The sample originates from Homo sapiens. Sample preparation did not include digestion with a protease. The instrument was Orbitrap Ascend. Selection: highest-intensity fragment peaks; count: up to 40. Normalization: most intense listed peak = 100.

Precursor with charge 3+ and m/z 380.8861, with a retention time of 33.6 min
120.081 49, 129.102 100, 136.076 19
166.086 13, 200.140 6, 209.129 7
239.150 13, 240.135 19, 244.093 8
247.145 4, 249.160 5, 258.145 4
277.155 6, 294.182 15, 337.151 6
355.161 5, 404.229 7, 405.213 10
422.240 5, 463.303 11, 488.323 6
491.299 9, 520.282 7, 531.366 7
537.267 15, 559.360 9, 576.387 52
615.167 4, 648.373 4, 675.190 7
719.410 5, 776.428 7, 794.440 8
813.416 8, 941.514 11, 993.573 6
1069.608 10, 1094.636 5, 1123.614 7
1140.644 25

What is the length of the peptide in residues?
A total of 9 residues.

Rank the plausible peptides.
- AKKYIDQKF - 99%

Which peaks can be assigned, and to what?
{"imm(F)": 120.081, "precursor": 1140.644, "imm(Y)": 136.076, "y4": 537.267, "y2": 294.182, "y1": 166.086, "a4": 463.303, "y7": 941.514, "y8": 1069.608, "y3-NH3": 405.213, "b4": 491.299, "y6": 813.416, "y3-H2O": 404.229, "b2": 200.140, "y2-NH3": 277.155, "b6": 719.410, "y3": 422.240}

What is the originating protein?
Serine/threonine-protein phosphatase 2A 56 kDa regulatory subunit delta isoform (PPP2R5D, Q14738), residues 231 to 239 (other genes whose proteins hold it: 2).

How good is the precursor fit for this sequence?
Calculated m/z: 380.8852; error: +2.3 ppm.

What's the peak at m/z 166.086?
mz=166.086; ion=y1; description=the last residue (F), charge 1+